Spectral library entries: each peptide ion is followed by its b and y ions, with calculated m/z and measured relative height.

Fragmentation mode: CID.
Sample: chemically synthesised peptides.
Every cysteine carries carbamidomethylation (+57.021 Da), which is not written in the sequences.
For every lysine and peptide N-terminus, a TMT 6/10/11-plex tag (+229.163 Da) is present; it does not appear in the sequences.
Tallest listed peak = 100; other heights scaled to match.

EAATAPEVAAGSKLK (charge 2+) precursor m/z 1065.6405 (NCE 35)
359.2128 -- 11 b1,
376.2757 -- 11 y1,
430.2499 -- 11 b2,
489.3598 -- 3 y2,
501.2870 -- 17 b3,
602.3347 -- 29 b4,
673.3718 -- 37 b5,
729.4583 -- 17 y10²⁺,
764.9768 -- 9 y11²⁺,
815.5006 -- 11 y12²⁺,
821.4642 -- 23 b13²⁺,
846.6177 -- 9 y3,
851.0192 -- 11 y13²⁺,
878.0063 -- 17 b14²⁺,
886.5377 -- 17 y14²⁺,
899.4672 -- 14 b7,
933.6497 -- 23 y4,
990.6712 -- 71 y5,
998.5356 -- 17 b8,
1069.5728 -- 6 b9,
1132.7454 -- 14 y7,
1140.6099 -- 11 b10,
1231.8138 -- 26 y8,
1360.8564 -- 3 y9,
1457.9092 -- 100 y10,
1528.9463 -- 11 y11,
1629.9940 -- 14 y12,
1641.9213 -- 9 b13,
1701.0311 -- 9 y13,
1755.0052 -- 6 b14,
1772.0682 -- 6 y14

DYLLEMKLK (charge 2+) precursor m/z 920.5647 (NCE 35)
345.1971 -- 27 b1,
376.2757 -- 32 y1,
489.3598 -- 36 y2,
508.2605 -- 36 b2,
553.8540 -- 6 y5²⁺,
610.3961 -- 16 y6²⁺,
621.3445 -- 48 b3,
666.9381 -- 6 y7²⁺,
676.3884 -- 24 b7²⁺,
732.9305 -- 15 b8²⁺,
734.4286 -- 37 b4,
748.4697 -- 100 y8²⁺,
846.6177 -- 36 y3,
863.4712 -- 61 b5,
977.6582 -- 59 y4,
994.5117 -- 14 b6,
1106.7008 -- 48 y5,
1219.7848 -- 41 y6,
1332.8689 -- 16 y7,
1351.7695 -- 22 b7,
1464.8536 -- 21 b8,
1495.9323 -- 20 y8

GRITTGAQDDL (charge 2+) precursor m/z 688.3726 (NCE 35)
443.2928 -- 2 b2,
507.7983 -- 8 b8²⁺,
556.3768 -- 2 b3,
565.3118 -- 67 b9²⁺,
622.8253 -- 100 b10²⁺,
657.4245 -- 12 b4,
815.4937 -- 2 b6,
886.5308 -- 2 b7,
1014.5894 -- 2 b8,
1089.5535 -- 1 y10,
1129.6163 -- 1 b9

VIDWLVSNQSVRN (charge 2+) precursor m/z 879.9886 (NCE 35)
329.2386 -- 13 b1,
359.1855 -- 1 y6²⁺,
442.3227 -- 12 b2,
475.2623 -- 2 y4,
508.7778 -- 1 y9²⁺,
557.3496 -- 81 b3,
601.8174 -- 2 y10²⁺,
603.3209 -- 13 y5,
659.3309 -- 6 y11²⁺,
715.8730 -- 20 y12²⁺,
717.3638 -- 8 y6,
743.4290 -- 43 b4,
804.3959 -- 28 y7,
813.9619 -- 100 b12²⁺,
856.5130 -- 40 b5,
903.4643 -- 16 y8,
955.5814 -- 21 b6,
1016.5483 -- 34 y9,
1042.6134 -- 12 b7,
1156.6564 -- 11 b8,
1202.6277 -- 61 y10,
1284.7150 -- 3 b9,
1317.6545 -- 12 y11,
1371.7469 -- 2 b10,
1430.7386 -- 16 y12,
1470.8154 -- 3 b11

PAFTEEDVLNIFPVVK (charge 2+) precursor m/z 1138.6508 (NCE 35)
376.2757 -- 31 y1,
398.2601 -- 8 b2,
475.3441 -- 26 y2,
545.3285 -- 15 b3,
574.4125 -- 4 y3,
646.3762 -- 8 b4,
671.4653 -- 100 y4,
775.4188 -- 18 b5,
815.9663 -- 2 y12²⁺,
818.5338 -- 78 y5,
904.4614 -- 18 b6,
931.6178 -- 15 y6,
975.5429 -- 1 y15²⁺,
1019.4883 -- 68 b7,
1045.6608 -- 30 y7,
1118.5568 -- 37 b8,
1158.7448 -- 20 y8,
1231.6407 -- 36 b9,
1257.8132 -- 25 y9,
1345.6837 -- 37 b10,
1372.8402 -- 10 y10,
1458.7678 -- 65 b11,
1501.8827 -- 9 y11,
1605.8362 -- 62 b12,
1630.9253 -- 4 y12,
1731.9730 -- 8 y13,
1801.9574 -- 7 b14,
1879.0414 -- 3 y14,
1901.0258 -- 14 b15

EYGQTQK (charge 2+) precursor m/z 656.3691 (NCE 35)
359.2128 -- 87 b1,
367.2239 -- 2 y4²⁺,
376.2757 -- 43 y1,
395.7346 -- 4 y5²⁺,
477.2663 -- 3 y6²⁺,
504.3343 -- 37 y2,
522.2761 -- 46 b2,
579.2976 -- 30 b3,
605.3820 -- 54 y3,
707.3562 -- 48 b4,
733.4406 -- 17 y4,
790.4620 -- 60 y5,
808.4039 -- 26 b5,
936.4624 -- 38 b6,
953.5254 -- 100 y6

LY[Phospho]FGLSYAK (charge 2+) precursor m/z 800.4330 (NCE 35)
343.2543 -- 40 b1,
376.2757 -- 62 y1,
447.3128 -- 55 y2,
586.2839 -- 46 b2,
610.3762 -- 77 y3,
629.3096 -- 2 y8²⁺,
697.4082 -- 100 y4,
733.3524 -- 40 b3,
790.3738 -- 36 b4,
810.4922 -- 27 y5,
867.5137 -- 72 y6,
903.4579 -- 80 b5,
990.4899 -- 9 b6,
1014.5822 -- 76 y7,
1153.5532 -- 9 b7,
1224.5903 -- 63 b8,
1257.6118 -- 58 y8

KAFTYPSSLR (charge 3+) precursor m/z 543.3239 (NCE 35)
175.1190 -- 20 y1,
280.1635 -- 27 y5²⁺,
288.2030 -- 2 y2,
294.2177 -- 27 b1²⁺,
329.7362 -- 30 b2²⁺,
375.2350 -- 2 y3,
403.2704 -- 62 b3²⁺,
412.2191 -- 5 y7²⁺,
453.7943 -- 70 b4²⁺,
462.2671 -- 5 y4,
521.2719 -- 45 y9²⁺,
535.3259 -- 100 b5²⁺,
559.3198 -- 58 y5,
583.8524 -- 5 b6²⁺,
627.3683 -- 43 b7²⁺,
658.4652 -- 10 b2,
670.8843 -- 90 b8²⁺,
722.3832 -- 20 y6,
727.4264 -- 30 b9²⁺,
805.5336 -- 2 b3,
823.4308 -- 27 y7,
906.5813 -- 2 b4,
970.4993 -- 10 y8,
1041.5364 -- 12 y9,
1069.6447 -- 8 b5

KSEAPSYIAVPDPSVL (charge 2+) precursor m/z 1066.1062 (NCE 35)
415.2551 -- 14 y4,
530.2820 -- 3 y5,
587.4281 -- 2 b1,
627.3348 -- 47 y6,
667.8896 -- 33 b8²⁺,
703.4082 -- 95 b9²⁺,
726.4033 -- 7 y7,
752.9424 -- 64 b10²⁺,
797.4404 -- 2 y8,
801.4688 -- 1 b11²⁺,
803.5027 -- 6 b3,
858.9822 -- 57 b12²⁺,
874.5399 -- 11 b4,
907.5087 -- 1 b13²⁺,
951.0247 -- 3 b14²⁺,
1000.5589 -- 8 b15²⁺,
1221.6880 -- 8 b7,
1257.6725 -- 2 y12,
1334.7720 -- 19 b8,
1405.8091 -- 21 b9,
1504.8776 -- 100 b10,
1716.9573 -- 7 b12

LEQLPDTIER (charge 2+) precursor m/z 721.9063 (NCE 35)
304.1616 -- 3 y2,
343.2543 -- 15 b1,
417.2456 -- 3 y3,
472.2969 -- 26 b2,
518.2933 -- 100 y4,
600.3555 -- 37 b3,
633.3203 -- 4 y5,
730.3730 -- 17 y6,
810.4922 -- 2 b5,
843.4570 -- 10 y7,
925.5192 -- 85 b6,
971.5156 -- 15 y8,
1026.5669 -- 8 b7,
1100.5582 -- 16 y9,
1139.6510 -- 5 b8,
1268.6936 -- 18 b9

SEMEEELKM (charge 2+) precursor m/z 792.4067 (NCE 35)
317.2022 -- 9 b1,
446.2448 -- 27 b2,
507.3162 -- 25 y2,
577.2853 -- 13 b3,
620.4003 -- 32 y3,
706.3279 -- 31 b4,
717.8812 -- 100 b8²⁺,
749.4429 -- 24 y4,
835.3705 -- 26 b5,
878.4855 -- 28 y5,
964.4131 -- 47 b6,
1007.5281 -- 18 y6,
1077.4972 -- 26 b7,
1138.5686 -- 29 y7,
1267.6111 -- 11 y8